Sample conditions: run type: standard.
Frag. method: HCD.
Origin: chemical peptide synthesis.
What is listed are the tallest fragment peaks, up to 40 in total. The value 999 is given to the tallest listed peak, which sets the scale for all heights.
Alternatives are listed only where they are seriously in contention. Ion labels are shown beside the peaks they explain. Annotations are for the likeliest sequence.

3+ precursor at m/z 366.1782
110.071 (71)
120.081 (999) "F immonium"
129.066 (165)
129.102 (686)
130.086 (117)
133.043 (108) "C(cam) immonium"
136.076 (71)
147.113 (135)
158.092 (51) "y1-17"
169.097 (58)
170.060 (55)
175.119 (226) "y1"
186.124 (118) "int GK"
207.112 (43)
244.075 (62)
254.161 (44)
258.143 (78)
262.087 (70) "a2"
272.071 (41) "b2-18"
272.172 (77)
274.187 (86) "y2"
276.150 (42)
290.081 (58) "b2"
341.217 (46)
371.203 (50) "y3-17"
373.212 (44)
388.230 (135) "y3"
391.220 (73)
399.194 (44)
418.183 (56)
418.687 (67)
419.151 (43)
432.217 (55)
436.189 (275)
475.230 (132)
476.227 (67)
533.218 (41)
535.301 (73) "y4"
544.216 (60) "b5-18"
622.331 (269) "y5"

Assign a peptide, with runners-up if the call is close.
EC(cam)GKSFNVR
Certainty: 99%

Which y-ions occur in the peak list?
y1, y2, y3, y4 and y5.